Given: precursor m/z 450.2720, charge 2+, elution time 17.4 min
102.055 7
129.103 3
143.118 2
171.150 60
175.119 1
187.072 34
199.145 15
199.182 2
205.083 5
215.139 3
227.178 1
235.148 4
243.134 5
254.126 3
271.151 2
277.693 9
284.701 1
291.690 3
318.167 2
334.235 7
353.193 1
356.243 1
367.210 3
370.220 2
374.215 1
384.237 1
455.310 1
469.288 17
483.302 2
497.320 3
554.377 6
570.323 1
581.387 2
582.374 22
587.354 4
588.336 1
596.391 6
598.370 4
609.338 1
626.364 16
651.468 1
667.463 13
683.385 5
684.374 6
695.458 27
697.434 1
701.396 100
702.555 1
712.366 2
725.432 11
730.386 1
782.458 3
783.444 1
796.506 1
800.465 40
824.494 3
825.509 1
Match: VVNRILEG, confident, 99%
Formula: C39H70N12O12
Calculated mass: 898.5236 Da
Precursor mass error: +6.5 ppm
Intensity explained: 83%
Bond coverage: 7 of 7
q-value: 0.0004
Protein: Heterodisulfide reductase subunit B (SAMN02745219_00973, A0A1M6DMQ0)
Residues whose order the peaks leave open: none
Fragment ions:
102.055 7 imm(E)
129.103 3 ?
143.118 2 ?
171.150 60 a2
175.119 1 ?
187.072 34 y2-18
199.145 15 b2
199.182 2 int IL-28
205.083 5 y2
215.139 3 int LE-28
227.178 1 int IL
235.148 4 b4^2
243.134 5 int LE
254.126 3 ?
271.151 2 int NR
277.693 9 ?
284.701 1 ?
291.690 3 b5^2
318.167 2 y3
334.235 7 ?
353.193 1 ?
356.243 1 ?
367.210 3 ?
370.220 2 int VNR
374.215 1 ?
384.237 1 int NRI
455.310 1 ?
469.288 17 b4
483.302 2 int VNRI
497.320 3 int NRIL
554.377 6 a5
570.323 1 y5-17
581.387 2 ?
582.374 22 b5
587.354 4 y5
588.336 1 ?
596.391 6 ?
598.370 4 ?
609.338 1 ?
626.364 16 ?
651.468 1 ?
667.463 13 a6
683.385 5 y6-18
684.374 6 y6-17
695.458 27 b6
697.434 1 ?
701.396 100 y6
702.555 1 ?
712.366 2 ?
725.432 11 ?
730.386 1 ?
782.458 3 y7-18
783.444 1 y7-17
796.506 1 a7
800.465 40 y7
824.494 3 b7
825.509 1 ?

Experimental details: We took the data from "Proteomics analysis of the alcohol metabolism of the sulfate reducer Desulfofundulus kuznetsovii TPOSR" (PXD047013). Sample organism: Desulfofundulus sp. TPOSR. Conditions of this sample: strain: TPOSR (DSM 110707); genome: GCF_011393055.1; material: cells; treatment: lactate (20 mM) as electron donor; time: mid-exponential phase. The peptides result from digestion with trypsin. Fragmentation: HCD; instrument: Orbitrap Exploris 480.